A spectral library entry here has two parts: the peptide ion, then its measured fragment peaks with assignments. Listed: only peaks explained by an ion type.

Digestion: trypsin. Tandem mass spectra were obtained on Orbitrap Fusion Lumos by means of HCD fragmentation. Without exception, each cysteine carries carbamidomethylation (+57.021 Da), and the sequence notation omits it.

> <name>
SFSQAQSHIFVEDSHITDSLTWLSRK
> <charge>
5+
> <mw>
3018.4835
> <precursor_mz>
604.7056
120.081 / 148 <immonium F>
159.092 / 155 <immonium W>
207.114 / 1000 <a2>
216.099 / 130 <int. SQ>
235.108 / 178 <b2>
345.209 / 80 <y5 2+>
390.247 / 137 <y3>
395.733 / 88 <y6 2+>
503.332 / 213 <y4>
515.278 / 57 <y13 3+>
515.613 / 61 <y13 3+ isotope>
660.370 / 64 <y11 2+>
689.412 / 273 <y5>
772.422 / 51 <y13 2+>
790.471 / 140 <y6>
857.448 / 170 <y22 3+>
894.456 / 80 <y15 2+>
943.985 / 55 <y16 2+>
1017.524 / 82 <y17 2+>
1206.657 / 64 <y10>
Est. probability: 99%

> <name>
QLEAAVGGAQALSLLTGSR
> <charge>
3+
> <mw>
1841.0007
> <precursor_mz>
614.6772
175.118 / 118 <y1>
314.146 / 184 <int. GGAQ>
319.174 / 166 <y3>
420.219 / 465 <y4>
425.205 / 121 <b4-NH3>
496.247 / 115 <b5-NH3>
533.307 / 497 <y5>
646.389 / 239 <y6>
726.377 / 249 <b8>
733.425 / 1000 <y7>
846.509 / 494 <y8>
917.541 / 440 <y9>
996.510 / 177 <b11>
Est. probability: 99%